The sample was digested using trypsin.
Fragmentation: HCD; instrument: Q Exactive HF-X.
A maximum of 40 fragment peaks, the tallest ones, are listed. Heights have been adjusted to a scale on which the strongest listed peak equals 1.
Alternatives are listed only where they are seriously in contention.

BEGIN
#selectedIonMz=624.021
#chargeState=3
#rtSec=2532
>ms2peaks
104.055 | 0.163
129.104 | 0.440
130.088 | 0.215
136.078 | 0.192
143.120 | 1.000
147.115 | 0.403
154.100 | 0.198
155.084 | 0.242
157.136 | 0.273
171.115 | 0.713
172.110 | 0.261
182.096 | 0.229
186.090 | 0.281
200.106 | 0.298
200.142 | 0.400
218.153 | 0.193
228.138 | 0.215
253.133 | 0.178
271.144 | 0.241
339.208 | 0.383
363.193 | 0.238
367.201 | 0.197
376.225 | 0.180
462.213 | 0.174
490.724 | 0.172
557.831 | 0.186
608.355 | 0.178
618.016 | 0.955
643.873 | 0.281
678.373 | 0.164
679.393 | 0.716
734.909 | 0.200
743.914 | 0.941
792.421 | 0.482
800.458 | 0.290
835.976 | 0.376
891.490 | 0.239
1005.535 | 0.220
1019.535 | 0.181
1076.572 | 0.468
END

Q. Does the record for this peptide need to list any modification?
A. No, there is none to report.

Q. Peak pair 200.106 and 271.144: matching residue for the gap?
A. The gap amounts to 71.038; the matching residue is alanine (A) at residue mass 71.037.

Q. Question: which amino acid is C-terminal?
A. K (lysine).

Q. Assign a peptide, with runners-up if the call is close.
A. QAAIEAATPRPQFIGTAK
Confidence in the match: very high
Close rivals: none found

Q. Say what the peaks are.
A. 129.104 (y1-H2O); 130.088 (y1-NH3); 147.115 (y1); 172.110 (a2); 182.096 (b2-H2O); 200.106 (b2); 200.142 (y2-H2O); 218.153 (y2); 253.133 (b3-H2O); 271.144 (b3); 367.201 (b4-NH3); 376.225 (y4); 557.831 (y10²⁺); 608.355 (y11²⁺); 618.016 (precursor-H2O³⁺); 643.873 (y12²⁺); 679.393 (y13²⁺); 734.909 (y14-H2O²⁺); 743.914 (y14²⁺); 800.458 (y15²⁺); 835.976 (y16²⁺)
Apparently also in the isolation window: AVANVNTTISEK [z=2] - 171.115 (b2); 363.193 (y3); 678.373 (y6); 792.421 (y7); 891.490 (y8); 1005.535 (y9); 1076.572 (y10)